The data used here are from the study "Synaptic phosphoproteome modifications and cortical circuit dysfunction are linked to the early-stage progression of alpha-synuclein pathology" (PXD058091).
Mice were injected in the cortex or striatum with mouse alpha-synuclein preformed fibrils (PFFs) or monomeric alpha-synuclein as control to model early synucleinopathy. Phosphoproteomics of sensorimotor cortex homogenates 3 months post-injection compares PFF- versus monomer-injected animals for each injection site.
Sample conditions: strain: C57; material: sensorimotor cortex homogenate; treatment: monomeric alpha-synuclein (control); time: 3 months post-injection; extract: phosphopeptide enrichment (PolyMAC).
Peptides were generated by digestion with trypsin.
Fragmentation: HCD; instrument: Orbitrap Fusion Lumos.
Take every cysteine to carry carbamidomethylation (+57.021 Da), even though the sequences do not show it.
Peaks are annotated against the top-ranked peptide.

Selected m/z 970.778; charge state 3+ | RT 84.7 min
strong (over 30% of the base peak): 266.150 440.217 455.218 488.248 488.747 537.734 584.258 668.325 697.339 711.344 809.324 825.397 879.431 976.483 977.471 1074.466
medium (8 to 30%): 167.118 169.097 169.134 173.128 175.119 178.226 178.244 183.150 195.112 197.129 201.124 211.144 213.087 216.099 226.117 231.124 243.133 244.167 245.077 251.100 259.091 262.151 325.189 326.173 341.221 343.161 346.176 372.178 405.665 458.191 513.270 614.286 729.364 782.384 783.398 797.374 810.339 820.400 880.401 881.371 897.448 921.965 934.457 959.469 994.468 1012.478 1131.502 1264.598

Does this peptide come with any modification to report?
Yes, namely phosphorylation on S22.

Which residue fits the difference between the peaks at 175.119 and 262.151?
A residue mass of 87.032, that of serine (S), matches the observed gap of 87.032.

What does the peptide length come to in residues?
Peptide length = 26 residues.

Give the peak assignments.
167.12 (internal PP-CO), 169.10 (internal PA), 175.12 (y1), 183.15 (internal PL-CO), 195.11 (internal PP), 211.14 (internal PL), 213.09 (b2), 216.10 (internal SQ), 226.12 (internal QP), 243.13 (internal LE), 245.08 (internal DE), 259.09 (internal EE), 262.15 (y2), 266.15 (internal PPA), 325.19 (internal PLN), 326.17 (b3), 343.16 (internal LND), 372.18 (internal LEE), 440.22 (y9-H3PO4 2+), 455.22 (b4), 458.19 (internal NDLD), 488.25 (y4), 488.75 (y10-H3PO4 2+), 537.73 (y10 2+), 584.26 (b5), 614.29 (y6-H3PO4), 668.33 (internal PLNDLD), 697.34 (b6), 711.34 (y7-H3PO4), 782.38 (y8-H3PO4), 809.32 (y7), 825.40 (b7), 879.43 (y9-H3PO4), 881.37 (y16 2+), 976.48 (y10-H3PO4), 994.47 (y19-H3PO4 2+), 1074.47 (y10), 1264.60 (b11)

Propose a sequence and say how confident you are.
1. DPLEEIQPLNDLDESQPPAPGS[+79.9663]PESR (very high)

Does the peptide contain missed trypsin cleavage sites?
Missed sites: 0.